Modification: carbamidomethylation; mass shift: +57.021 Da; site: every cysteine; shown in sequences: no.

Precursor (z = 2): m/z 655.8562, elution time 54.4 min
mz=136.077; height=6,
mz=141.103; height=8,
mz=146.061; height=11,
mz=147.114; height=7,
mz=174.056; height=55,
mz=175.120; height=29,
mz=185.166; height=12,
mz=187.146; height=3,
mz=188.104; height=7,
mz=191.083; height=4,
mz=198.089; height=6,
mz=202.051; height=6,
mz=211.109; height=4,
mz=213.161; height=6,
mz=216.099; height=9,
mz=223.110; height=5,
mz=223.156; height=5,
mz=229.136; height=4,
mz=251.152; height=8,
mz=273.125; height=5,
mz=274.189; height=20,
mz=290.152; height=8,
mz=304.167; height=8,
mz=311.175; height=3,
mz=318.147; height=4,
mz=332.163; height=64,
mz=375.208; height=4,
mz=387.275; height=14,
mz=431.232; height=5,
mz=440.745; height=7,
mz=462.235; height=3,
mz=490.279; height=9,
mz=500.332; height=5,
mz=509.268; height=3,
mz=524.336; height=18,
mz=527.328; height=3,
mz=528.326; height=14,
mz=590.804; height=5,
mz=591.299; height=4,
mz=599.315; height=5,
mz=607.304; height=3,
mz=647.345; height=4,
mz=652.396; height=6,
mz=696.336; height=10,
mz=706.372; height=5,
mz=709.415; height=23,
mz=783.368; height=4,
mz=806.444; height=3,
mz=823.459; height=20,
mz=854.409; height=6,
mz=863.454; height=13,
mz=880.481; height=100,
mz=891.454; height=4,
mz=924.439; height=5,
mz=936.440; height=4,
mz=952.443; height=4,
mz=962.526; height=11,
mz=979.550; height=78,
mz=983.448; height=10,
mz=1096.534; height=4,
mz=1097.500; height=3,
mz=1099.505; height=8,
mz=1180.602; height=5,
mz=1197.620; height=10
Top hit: LW(+31.99)VGNGQHIVR
Confidence: 0.90
Molecular formula: C58H91N19O16
Calculated monoisotopic mass: 1309.6891 Da
Precursor error: +6.7 ppm
Intensity explained: 67%
Cleavages seen: 10 of 10
Measured neutral mass: 1309.698 Da
Stretches of unproven order: none
Peak annotations: y1+ (175.120); IV-CO internal (185.166); IV internal (213.161); HI-CO internal (223.156); HI internal (251.152); y2+ (274.189); W(+31.99)V-CO internal (290.152); a2+ (304.167); W(+31.99)V internal (318.147); b2+ (332.163); y3+ (387.275); b3+ (431.232); y8++ (440.745); y9++ (490.279); y4+ (524.336); y10-NH3++ (590.804); y10++ (599.315); precursor-NH3++ (647.345); y5+ (652.396); y6+ (709.415); y7+ (823.459); y8-NH3+ (863.454); y8+ (880.481); b8+ (924.439); y9-NH3+ (962.526); y9+ (979.550); y10-NH3+ (1180.602); y10+ (1197.620)

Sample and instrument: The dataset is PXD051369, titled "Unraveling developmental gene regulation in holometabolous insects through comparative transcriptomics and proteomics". The sample under study is from Bombyx mori. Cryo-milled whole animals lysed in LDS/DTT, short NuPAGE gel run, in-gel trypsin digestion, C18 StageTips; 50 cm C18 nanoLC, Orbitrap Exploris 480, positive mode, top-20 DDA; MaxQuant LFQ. Sample conditions: material: whole animal; time: egg, freshly laid (white); stage: egg. The enzyme used for digestion was trypsin. Fragmentation by HCD; spectra measured on Orbitrap Exploris 480.